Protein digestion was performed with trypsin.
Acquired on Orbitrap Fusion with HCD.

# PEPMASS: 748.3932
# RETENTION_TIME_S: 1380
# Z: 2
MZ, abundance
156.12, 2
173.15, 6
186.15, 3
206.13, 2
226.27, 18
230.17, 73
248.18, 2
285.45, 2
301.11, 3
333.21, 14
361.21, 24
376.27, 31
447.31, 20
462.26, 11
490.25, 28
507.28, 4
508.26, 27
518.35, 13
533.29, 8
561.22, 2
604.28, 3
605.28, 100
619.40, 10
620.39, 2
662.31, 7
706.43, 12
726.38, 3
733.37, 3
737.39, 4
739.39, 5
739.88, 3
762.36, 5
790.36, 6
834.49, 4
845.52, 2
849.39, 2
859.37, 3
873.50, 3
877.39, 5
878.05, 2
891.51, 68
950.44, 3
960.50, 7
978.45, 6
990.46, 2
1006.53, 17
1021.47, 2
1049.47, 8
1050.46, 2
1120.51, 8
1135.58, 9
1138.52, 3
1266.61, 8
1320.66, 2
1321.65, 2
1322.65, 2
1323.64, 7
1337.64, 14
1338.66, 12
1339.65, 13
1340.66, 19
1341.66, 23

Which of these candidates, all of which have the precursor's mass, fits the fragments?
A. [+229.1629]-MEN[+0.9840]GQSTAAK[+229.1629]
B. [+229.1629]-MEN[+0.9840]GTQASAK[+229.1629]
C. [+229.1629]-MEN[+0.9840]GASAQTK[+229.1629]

Candidate A, [+229.1629]-MEN[+0.9840]GQSTAAK[+229.1629].

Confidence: firm, 99%
Ion assignments: 376.27: y1, 447.31: y2, 518.35: y3, 619.40: y4, 706.43: y5, 834.49: y6, 891.51: y7, 1006.53: y8, 1135.58: y9, 361.21: b1, 490.25: b2, 605.28: b3, 790.36: b5, 877.39: b6, 1049.47: b8, 1120.51: b9, 873.50: y7-H2O, 333.21: a1, 462.26: a2, 762.36: a5, 739.39: p-H2O^2+, 739.88: p-NH3^2+, 301.11: int(N[+0.9840]GQ), 230.17: tag ion